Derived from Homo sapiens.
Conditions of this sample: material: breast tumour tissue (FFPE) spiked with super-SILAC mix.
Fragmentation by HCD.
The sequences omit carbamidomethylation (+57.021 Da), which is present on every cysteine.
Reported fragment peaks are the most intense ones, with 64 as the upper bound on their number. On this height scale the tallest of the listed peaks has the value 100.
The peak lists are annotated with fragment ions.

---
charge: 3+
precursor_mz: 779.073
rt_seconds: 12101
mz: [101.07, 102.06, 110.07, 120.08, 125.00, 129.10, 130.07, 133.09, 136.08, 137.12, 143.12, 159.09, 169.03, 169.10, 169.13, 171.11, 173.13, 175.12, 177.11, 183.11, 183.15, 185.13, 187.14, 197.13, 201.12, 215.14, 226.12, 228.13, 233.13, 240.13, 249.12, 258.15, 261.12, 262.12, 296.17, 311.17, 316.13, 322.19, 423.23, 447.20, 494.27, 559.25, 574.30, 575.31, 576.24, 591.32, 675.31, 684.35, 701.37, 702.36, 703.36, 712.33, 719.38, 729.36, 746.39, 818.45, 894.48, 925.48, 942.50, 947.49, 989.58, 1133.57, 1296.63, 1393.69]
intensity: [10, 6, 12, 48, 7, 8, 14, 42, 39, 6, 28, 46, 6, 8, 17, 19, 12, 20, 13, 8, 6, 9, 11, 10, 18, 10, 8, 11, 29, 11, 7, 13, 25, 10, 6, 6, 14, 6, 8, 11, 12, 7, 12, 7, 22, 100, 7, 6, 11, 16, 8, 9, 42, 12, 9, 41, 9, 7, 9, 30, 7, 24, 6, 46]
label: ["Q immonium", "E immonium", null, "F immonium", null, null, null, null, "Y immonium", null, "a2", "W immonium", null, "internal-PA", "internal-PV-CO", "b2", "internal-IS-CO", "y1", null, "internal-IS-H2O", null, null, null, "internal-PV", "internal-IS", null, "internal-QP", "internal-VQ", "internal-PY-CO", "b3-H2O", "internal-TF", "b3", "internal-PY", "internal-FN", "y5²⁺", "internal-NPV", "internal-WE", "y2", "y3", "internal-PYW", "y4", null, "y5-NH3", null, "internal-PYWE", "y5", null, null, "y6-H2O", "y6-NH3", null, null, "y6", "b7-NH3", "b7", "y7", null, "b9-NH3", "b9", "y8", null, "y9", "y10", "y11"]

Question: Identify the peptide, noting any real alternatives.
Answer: GISLFNNPVPYWEVQPATFR 0.99

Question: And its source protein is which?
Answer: Biglycan (BGN, P21810), residues 334 to 353.

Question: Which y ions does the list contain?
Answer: y1, y2, y3, y4, y5, y6, y7, y8, y9, y10 and y11.

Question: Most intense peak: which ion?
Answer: m/z 591.32 is y5: the last 5 residues (PATFR), charge 1+.